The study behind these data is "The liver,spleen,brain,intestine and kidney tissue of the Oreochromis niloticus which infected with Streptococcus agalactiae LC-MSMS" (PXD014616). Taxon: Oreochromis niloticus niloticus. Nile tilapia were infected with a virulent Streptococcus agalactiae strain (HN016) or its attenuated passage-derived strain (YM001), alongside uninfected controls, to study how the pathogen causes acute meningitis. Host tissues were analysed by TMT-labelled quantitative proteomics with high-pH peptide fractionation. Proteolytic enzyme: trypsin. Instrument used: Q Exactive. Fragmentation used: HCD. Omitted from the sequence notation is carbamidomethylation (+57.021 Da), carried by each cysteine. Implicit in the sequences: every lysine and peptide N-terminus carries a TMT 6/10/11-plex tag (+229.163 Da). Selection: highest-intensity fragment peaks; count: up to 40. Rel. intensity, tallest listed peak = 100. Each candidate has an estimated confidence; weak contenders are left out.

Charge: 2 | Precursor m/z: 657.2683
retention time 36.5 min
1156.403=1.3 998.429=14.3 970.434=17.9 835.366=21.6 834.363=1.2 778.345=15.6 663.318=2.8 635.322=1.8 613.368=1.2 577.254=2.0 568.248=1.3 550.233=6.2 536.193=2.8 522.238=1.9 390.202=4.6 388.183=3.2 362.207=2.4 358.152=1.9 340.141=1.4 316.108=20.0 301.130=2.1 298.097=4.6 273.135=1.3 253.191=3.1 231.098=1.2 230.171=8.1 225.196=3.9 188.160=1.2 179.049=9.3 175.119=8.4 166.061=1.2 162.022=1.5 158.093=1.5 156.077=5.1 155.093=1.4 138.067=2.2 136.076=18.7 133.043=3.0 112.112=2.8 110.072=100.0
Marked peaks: 179.049 (y1 +C) | 316.108 (y2 +H) | 536.193 (y4 +GY) | 390.202 (b1 +C) | 550.233 (b2 +C) | 663.318 (b3 +L) | 778.345 (b4 +D) | 835.366 (b5 +G) | 998.429 (b6 +Y) | 568.248 (b7^2 +H) | 298.097 (y2-H2O) | 362.207 (a1) | 522.238 (a2) | 635.322 (a3) | 970.434 (a6) | 273.135 (internal-YH-CO) | 301.130 (internal-YH) | 358.152 (internal-GYH) | 110.072 (imm H) | 133.043 (imm C(cam)) | 136.076 (imm Y) | 230.171 (whole tag)
Best candidate: CCLDGYHC (confident)
Mods: only the fixed ones | Chemical formula: C50[13C]4H81N14[15N]O17S3 | Intensity explained: 86% | Neutral mass: 1312.522 Da | Cleavage: one end was not made by the enzyme | Order taken from the database: none